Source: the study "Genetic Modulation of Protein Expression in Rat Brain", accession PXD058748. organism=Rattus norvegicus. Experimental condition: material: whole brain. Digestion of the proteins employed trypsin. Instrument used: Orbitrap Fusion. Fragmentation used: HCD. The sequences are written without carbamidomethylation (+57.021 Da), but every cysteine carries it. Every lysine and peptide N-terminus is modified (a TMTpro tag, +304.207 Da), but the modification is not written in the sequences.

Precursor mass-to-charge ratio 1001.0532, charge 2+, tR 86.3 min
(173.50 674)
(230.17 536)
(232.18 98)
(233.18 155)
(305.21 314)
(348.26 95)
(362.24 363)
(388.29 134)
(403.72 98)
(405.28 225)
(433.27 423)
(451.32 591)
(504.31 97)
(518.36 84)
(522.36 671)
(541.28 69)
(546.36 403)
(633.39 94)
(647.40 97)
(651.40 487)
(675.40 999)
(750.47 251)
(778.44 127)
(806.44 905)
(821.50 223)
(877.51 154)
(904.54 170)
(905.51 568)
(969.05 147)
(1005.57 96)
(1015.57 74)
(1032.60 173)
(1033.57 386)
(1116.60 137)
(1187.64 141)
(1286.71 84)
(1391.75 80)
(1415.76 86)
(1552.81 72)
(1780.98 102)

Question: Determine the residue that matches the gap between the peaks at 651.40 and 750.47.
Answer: The gap is 99.07, which matches valine (V), residue mass 99.07.

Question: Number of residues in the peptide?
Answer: Peptide length = 13 residues.

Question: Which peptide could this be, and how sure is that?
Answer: GALEMVQM[Oxidation]AVEAK
Assignment confidence: very high

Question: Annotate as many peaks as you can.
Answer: 305.21 -> intact tag, 362.24 -> b1, 405.28 -> a2, 433.27 -> b2, 451.32 -> y1, 518.36 -> a3, 522.36 -> y2, 546.36 -> b3, 633.39 -> y3-H2O, 647.40 -> a4, 651.40 -> y3, 675.40 -> b4, 750.47 -> y4, 778.44 -> a5, 806.44 -> b5, 821.50 -> y5, 877.51 -> a6, 904.54 -> y6-CH4SO, 905.51 -> b6, 969.05 -> precursor-CH4SO++, 1005.57 -> a7, 1032.60 -> y7-CH4SO, 1033.57 -> b7, 1116.60 -> b8-CH4SO, 1187.64 -> b9-CH4SO, 1286.71 -> b10-CH4SO, 1391.75 -> y10-CH4SO, 1415.76 -> b11-CH4SO

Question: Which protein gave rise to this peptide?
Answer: Trafficking protein particle complex subunit 3 (Trappc3, Q5U1Z2), residues 137 to 149.